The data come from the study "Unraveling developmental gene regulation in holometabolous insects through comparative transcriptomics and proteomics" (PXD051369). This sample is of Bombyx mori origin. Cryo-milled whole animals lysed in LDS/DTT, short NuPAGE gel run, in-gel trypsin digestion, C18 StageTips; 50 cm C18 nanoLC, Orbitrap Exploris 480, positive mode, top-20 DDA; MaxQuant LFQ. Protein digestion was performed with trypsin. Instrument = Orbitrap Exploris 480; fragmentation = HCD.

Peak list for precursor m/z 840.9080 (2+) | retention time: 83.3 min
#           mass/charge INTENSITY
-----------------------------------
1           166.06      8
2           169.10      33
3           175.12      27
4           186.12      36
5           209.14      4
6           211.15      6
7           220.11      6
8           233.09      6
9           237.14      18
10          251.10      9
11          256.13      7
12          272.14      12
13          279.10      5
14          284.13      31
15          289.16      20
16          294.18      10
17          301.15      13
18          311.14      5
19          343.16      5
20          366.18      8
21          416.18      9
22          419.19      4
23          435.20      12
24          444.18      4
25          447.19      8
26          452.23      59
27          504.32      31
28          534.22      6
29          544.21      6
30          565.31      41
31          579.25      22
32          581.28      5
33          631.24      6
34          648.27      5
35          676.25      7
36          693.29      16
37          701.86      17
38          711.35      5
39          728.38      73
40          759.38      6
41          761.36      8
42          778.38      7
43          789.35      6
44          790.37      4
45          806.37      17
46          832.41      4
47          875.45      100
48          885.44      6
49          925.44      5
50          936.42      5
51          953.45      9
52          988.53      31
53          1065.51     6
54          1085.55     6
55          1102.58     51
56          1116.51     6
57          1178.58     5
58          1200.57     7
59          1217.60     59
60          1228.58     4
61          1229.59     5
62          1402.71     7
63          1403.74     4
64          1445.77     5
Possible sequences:
1. YDK[Carbamidomethyl]DNLFYIYNR: 90%
Modified residues: carbamidomethylation on K3 | Chemical formula: C78H109N19O23 | Calculated monoisotopic mass: 1679.7944 Da | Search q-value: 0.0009 | Precursor neutral mass: 1679.801 Da | Order not shown by the fragments: none
Peaks accounted for:
ion	m/z
y(1)	175.12
y(2)	289.16
y(3)	452.23
y(4)	565.31
y(5)	728.38
y(6)	875.45
y(7)	988.53
y(8)	1102.58
y(9)	1217.60
y(10)	1402.71
y(10)^2	701.86
y(11)^2	759.38
b(2)	279.10
b(4)	579.25
b(5)	693.29
b(6)	806.37
b(8)	1116.51
b(9)	1229.59
y(2)-NH3	272.14
y(3)-NH3	435.20
y(5)-NH3	711.35
y(8)-NH3	1085.55
y(9)-NH3	1200.57
b(3)-NH3	447.19
b(6)-NH3	789.35
b(7)-NH3	936.42
a(2)	251.10
int. DK[Carbamidomethyl]	301.15
int. FY	311.14
int. DNL	343.16
int. DK[Carbamidomethyl]D	416.18